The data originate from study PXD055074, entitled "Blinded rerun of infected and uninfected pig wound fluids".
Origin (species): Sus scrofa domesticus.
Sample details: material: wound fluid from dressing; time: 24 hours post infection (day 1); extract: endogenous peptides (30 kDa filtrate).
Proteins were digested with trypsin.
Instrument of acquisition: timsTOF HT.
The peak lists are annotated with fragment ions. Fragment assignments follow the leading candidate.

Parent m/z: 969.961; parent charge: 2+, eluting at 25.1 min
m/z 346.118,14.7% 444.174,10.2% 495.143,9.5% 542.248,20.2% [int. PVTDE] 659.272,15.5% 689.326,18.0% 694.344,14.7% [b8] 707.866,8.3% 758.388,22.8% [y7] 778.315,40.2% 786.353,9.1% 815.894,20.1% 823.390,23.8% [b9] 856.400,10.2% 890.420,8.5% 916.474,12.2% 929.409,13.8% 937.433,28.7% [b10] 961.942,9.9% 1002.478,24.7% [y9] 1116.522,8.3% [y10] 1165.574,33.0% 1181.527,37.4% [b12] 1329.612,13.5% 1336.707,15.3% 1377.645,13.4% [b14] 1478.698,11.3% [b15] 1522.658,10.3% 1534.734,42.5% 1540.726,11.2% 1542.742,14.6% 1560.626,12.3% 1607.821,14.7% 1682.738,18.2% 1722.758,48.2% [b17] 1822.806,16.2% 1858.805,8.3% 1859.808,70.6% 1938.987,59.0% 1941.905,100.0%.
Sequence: GVPTGGPQENPM(ox)PVTDEVV
Conf.: fair, 75%
Other possibilities: GVPTGGPQENP(ox)MPVTDEVV (speculative, 15%)
From protein: Cytochrome b-245 light chain (CYBA, A0A0B8RVY9)
Protein positions: 174-192
Organism: Sus scrofa
Neutral mass: 1937.907 Da